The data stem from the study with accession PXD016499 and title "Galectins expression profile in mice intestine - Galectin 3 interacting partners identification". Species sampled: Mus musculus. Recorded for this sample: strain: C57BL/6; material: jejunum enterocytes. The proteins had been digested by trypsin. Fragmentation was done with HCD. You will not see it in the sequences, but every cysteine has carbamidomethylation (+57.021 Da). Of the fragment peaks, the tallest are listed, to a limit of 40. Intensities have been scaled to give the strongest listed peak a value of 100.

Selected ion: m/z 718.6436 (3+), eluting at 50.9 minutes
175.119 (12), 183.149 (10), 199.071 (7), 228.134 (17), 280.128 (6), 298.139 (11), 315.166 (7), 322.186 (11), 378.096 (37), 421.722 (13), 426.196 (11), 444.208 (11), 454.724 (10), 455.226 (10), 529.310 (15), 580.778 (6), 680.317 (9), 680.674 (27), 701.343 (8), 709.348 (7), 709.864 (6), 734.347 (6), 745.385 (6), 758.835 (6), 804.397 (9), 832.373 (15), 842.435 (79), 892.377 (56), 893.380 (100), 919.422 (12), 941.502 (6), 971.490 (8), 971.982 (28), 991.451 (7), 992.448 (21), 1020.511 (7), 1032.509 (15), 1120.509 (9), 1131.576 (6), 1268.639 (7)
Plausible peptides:
* DDM[+15.9949]IFEDCGNVPSEPKER - 90%
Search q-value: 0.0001; Source protein: Sodium/potassium-transporting ATPase subunit beta-1 (Atp1b1, P14094); Taxon: Mus musculus; Measured neutral mass: 2152.909 Da
Marked peaks:
  175.119 y1
  378.096 b3
  421.722 y7++
  529.310 y4
  745.385 y6
  758.835 y13++
  832.373 y14++
  842.435 y7
  941.502 y8
Probably co-isolated: IPPYHYIHVLDQNSNVSR (3+, m/z 718.04): y7 804.397, y8 919.422, y9 1032.509, y10 1131.576, y11 1268.639